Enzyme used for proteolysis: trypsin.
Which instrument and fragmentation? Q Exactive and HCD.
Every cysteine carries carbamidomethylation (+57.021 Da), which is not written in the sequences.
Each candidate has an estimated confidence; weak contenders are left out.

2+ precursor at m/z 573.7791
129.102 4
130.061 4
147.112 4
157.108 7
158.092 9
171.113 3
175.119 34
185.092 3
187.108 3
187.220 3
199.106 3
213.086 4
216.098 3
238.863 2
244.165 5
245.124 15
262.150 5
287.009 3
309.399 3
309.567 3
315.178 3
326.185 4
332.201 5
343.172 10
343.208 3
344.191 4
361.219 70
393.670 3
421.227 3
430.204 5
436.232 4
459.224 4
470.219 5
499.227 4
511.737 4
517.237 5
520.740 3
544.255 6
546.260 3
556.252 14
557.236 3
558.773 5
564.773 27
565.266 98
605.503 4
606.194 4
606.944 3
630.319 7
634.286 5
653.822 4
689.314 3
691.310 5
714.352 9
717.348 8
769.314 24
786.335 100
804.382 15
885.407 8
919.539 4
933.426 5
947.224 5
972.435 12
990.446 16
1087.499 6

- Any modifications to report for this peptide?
  No.

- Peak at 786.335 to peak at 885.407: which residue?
  The gap is 99.072, which matches valine (V), residue mass 99.068.

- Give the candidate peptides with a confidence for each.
  RGESSGPDVSR, almost certain

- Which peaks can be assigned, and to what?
  y_1-H2O	157.108
y_1-NH3	158.092
y_1	175.119
internal PD-CO	185.092
internal VS	187.108
internal PD	213.086
y_2-NH3	245.124
y_2	262.150
a_3	315.178
b_3	343.172
y_3-H2O	343.208
y_3-NH3	344.191
y_3	361.219
b_8^2	393.670
b_4	430.204
y_4-NH3	459.224
b_5-H2O	499.227
b_5	517.237
b_6-H2O	556.252
b_6-NH3	557.236
parent-H2O^2	564.773
parent-NH3^2	565.266
y_6	630.319
y_7	717.348
b_8-NH3	769.314
b_8	786.335
y_8	804.382
b_9	885.407
y_9	933.426
b_10	972.435
y_10	990.446